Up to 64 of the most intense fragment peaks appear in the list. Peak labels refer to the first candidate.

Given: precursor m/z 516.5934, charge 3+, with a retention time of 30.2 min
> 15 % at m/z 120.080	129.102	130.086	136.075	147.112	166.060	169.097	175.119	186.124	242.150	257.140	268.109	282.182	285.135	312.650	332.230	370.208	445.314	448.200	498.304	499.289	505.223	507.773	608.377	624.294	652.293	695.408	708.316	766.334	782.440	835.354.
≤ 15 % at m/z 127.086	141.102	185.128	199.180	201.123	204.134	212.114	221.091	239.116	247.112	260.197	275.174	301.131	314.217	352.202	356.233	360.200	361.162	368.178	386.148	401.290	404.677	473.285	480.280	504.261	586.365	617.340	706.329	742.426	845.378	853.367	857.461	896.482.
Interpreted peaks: 147.112 (y1 +K); 332.230 (y2 +K(cam)); 445.314 (y3 +L); 608.377 (y4 +Y); 695.408 (y5 +S); 782.440 (y6 +S); 896.482 (y7 +N); 285.135 (b2 +FH); 448.200 (b3 +Y); 505.223 (b4 +G); 652.293 (b5 +F); 766.334 (b6 +N); 853.367 (b7 +S); 129.102 (y1-H2O); 130.086 (y1-NH3); 314.217 (y2-H2O); 835.354 (b7-H2O); 257.140 (a2); 624.294 (a5); 221.091 (internal-YG); 301.131 (internal-HY); 120.080 (imm F); 136.075 (imm Y)
Sequence: FHYGFNSSYLK(cam)K
ID confidence: more likely than not
Neutral mass: 1546.758 Da

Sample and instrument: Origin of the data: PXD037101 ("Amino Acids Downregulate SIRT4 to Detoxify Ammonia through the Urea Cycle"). Origin (species): Mus musculus. The digest was prepared with trypsin. Acquisition details: instrument Orbitrap Fusion Lumos, fragmentation HCD.